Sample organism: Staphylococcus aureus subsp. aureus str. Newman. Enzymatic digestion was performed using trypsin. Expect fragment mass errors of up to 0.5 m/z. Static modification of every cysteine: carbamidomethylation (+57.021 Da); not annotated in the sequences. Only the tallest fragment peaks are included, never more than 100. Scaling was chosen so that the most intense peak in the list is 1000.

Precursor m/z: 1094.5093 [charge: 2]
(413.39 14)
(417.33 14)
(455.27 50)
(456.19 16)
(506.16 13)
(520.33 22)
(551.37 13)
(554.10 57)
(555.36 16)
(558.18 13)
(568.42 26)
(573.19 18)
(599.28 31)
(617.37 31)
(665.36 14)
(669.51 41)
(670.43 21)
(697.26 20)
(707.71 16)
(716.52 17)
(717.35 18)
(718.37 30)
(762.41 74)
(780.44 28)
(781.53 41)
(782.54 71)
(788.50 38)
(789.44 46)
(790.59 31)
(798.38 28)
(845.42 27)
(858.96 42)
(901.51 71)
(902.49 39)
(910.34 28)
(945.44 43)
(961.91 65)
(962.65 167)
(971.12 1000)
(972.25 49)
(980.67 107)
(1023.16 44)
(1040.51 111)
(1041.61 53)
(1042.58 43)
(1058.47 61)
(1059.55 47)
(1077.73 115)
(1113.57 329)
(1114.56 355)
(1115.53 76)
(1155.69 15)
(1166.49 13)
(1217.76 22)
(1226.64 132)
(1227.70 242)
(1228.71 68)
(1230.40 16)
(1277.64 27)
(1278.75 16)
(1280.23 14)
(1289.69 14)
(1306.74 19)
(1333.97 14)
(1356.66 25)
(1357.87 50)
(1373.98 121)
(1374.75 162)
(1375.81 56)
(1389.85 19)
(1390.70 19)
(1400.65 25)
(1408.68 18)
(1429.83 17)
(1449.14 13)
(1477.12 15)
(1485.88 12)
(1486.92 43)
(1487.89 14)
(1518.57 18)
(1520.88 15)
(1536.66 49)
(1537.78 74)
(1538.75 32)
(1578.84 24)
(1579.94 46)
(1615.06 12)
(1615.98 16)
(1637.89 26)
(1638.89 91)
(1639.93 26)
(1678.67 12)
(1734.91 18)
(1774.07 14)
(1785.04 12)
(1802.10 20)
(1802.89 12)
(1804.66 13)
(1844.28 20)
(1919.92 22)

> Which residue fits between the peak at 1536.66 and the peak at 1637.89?
Subtraction gives 101.23, which matches the residue mass of threonine (T) (101.05).

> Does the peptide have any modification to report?
Yes: a heavy SILAC label on K18.

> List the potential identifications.
NDGTYTYFLPDIAYHFDK[Label:13C(6)15N(2)] (0.99)

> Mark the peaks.
788.50 (y6), 798.38 (b7-NH3), 901.51 (y7), 902.49 (y7 M+1), 945.44 (b8-NH3), 962.65 (b8), 971.12 (y16-H2O++), 1058.47 (b9-NH3), 1059.55 (b9-NH3 M+1), 1113.57 (y9), 1226.64 (y10), 1356.66 (y11-NH3), 1373.98 (y11), 1400.65 (b12), 1536.66 (y12), 1637.89 (y13)

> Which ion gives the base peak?
Ion: y16-H2O++. m/z: 971.12. Corresponds to the last 16 residues (GTYTYFLPDIAYHFDK), charge 2+ after loss of water.

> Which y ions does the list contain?
y6, y7, y9, y10, y11, y12 and y13.

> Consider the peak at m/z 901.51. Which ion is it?
That's y7 at m/z 901.51, in other words the last 7 residues (IAYHFDK), charge 1+.